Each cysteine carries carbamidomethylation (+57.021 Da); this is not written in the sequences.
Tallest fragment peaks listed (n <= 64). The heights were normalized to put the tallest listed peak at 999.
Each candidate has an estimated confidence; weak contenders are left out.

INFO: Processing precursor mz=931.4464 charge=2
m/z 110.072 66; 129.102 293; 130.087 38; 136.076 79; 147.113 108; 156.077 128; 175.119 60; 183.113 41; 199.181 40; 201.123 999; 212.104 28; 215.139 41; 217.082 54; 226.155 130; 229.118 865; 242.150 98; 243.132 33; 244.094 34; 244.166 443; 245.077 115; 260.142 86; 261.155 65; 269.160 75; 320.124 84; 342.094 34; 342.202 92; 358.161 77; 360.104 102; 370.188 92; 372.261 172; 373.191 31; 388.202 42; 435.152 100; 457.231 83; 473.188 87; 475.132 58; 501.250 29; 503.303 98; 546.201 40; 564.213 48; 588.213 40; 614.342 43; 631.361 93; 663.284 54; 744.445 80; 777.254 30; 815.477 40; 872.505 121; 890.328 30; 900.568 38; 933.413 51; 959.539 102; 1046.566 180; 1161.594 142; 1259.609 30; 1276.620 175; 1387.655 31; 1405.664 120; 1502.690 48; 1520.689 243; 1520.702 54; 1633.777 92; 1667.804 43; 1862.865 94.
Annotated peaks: 147.113 = y1 +K, 244.166 = y2 +P, 372.261 = y3 +K, 503.303 = y4 +M, 631.361 = y5 +Q, 744.445 = y6 +L, 815.477 = y7 +A, 872.505 = y8 +G, 959.539 = y9 +S, 1046.566 = y10 +S, 1161.594 = y11 +D, 1276.620 = y12 +D, 1405.664 = y13 +E, 1520.689 = y14 +D, 1633.777 = y15 +I, 229.118 = b2 +DI, 342.202 = b3 +I, 457.231 = b4 +D, 129.102 = y1-H2O, 130.087 = y1-NH3, 226.155 = y2-H2O, 1387.655 = y13-H2O, 1502.690 = y14-H2O, 201.123 = a2, 217.082 = int(DE-CO), 242.150 = int(LQ), 245.077 = int(DE), 260.142 = int(MK), 342.094 = int(DED-H2O), 358.161 = int(IDE), 360.104 = int(DED), 373.191 = int(LQM), 388.202 = int(QMK), 473.188 = int(IDED), 475.132 = int(DEDD)
Proposed peptides:
#1 DIIDEDDSSGALQMKPK (highly likely)
Elemental formula: C77H128N20O31S; Calculated monoisotopic mass: 1860.8775 Da; Explained intensity: 78%; Backbone bonds with an ion: 15 of 16; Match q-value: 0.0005; From protein: Chromodomain-helicase-DNA-binding protein Mi-2 homolog isoform X1 (LOC118266664, A0A2H1WZF7); Taxon: Spodoptera frugiperda; Residues whose order the peaks leave open: D1-I2

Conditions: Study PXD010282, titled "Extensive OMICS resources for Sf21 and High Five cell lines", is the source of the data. Species in the dataset: Spodoptera frugiperda and Trichoplusia ni. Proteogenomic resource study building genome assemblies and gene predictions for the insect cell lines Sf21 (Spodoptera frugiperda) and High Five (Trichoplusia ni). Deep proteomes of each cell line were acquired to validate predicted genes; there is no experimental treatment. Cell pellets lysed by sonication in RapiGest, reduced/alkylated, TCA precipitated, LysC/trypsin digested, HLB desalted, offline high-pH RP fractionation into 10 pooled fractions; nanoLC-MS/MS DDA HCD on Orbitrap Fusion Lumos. Experimental condition: strain: Sf21; material: cells; extract: tryptic peptides, high pH reversed-phase prefractionated; method: MaxQuant Andromeda peak list, HCD FTMS. Enzyme: trypsin. Multiply charged fragments may be listed at their singly charged m/z, since the data were charge-deconvoluted.